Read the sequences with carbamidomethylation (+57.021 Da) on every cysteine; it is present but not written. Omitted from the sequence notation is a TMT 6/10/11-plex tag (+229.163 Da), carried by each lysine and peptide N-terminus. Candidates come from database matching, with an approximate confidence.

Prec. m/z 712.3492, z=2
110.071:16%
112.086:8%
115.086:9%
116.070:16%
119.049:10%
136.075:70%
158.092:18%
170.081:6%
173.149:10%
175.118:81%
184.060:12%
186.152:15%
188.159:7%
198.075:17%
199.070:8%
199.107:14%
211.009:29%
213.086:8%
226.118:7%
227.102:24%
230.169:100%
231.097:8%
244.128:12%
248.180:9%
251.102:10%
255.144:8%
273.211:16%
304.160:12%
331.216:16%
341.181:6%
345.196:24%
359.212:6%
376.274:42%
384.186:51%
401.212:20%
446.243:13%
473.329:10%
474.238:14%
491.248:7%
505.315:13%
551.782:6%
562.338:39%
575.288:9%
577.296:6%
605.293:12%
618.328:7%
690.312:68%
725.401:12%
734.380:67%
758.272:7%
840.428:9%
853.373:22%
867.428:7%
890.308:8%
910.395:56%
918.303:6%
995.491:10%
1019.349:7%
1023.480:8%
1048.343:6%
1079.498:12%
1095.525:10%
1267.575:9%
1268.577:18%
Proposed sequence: DETN[Deamidated]YGIPQ[Deamidated]R
Certainty: almost certain, 99%
Could also be: none close
Chemical formula: C58[13C]4H95N14[15N]O23
Matched intensity: 60%
Bonds covered: 9 of 9
From protein: Small ribosomal subunit protein RACK1 (RACK1, P63244)
Location: 48-57
Taxon: Homo sapiens
Residues the ladder does not order: none
Fragment matches: [(112.086, "Imm-R-NH3"), (136.075, "Imm-Y"), (158.092, "y1-NH3"), (175.118, "y1"), (199.107, "int PQ[Deamidated]-CO"), (213.086, "int ET-H2O"), (227.102, "int PQ[Deamidated]"), (230.169, "cleaved tag"), (231.097, "int ET"), (304.160, "y2"), (345.196, "b1"), (384.186, "y3-NH3"), (401.212, "y3"), (446.243, "a2"), (474.238, "b2"), (575.288, "b3"), (690.312, "b4"), (734.380, "y6"), (853.373, "b5"), (910.395, "b6"), (995.491, "a7"), (1023.480, "b7"), (1079.498, "y9")]

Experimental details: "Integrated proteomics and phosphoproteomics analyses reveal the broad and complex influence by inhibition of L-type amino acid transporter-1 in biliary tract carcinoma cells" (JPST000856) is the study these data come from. Material from Homo sapiens was analysed. Recorded for this sample: strain: HuCCT1; material: biliary tract cancer cells; extract: whole proteome. Digestion enzyme: trypsin. Instrument used: Q Exactive.